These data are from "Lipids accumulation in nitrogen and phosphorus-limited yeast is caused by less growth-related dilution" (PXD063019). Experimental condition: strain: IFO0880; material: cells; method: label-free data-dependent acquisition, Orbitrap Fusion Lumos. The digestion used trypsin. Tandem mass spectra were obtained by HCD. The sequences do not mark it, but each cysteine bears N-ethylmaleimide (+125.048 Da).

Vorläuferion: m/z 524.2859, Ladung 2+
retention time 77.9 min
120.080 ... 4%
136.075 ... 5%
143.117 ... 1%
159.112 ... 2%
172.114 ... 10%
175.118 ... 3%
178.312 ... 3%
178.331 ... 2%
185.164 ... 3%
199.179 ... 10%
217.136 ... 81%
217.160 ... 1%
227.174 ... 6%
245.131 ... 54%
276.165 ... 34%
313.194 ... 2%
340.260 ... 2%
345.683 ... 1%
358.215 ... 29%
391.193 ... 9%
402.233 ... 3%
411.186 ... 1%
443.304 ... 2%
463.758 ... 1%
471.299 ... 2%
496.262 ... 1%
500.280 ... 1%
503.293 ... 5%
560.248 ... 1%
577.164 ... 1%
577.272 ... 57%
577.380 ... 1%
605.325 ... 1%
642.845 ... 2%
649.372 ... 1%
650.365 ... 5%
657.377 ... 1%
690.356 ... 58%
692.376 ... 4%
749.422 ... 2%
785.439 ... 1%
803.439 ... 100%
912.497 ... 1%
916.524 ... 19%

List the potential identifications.
#1 MLLLWDTR (prob. 0.99)

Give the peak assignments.
175.118 [y1]; 276.165 [y2]; 391.193 [y3]; 577.272 [y4]; 690.356 [y5]; 345.683 [y5²⁺]; 803.439 [y6]; 916.524 [y7]; 245.131 [b2]; 358.215 [b3]; 471.299 [b4]; 657.377 [b5]; 560.248 [y4-NH3]; 217.136 [a2]; 443.304 [a4]; 199.179 [LL-CO internal]; 227.174 [LL internal]; 340.260 [LLL internal]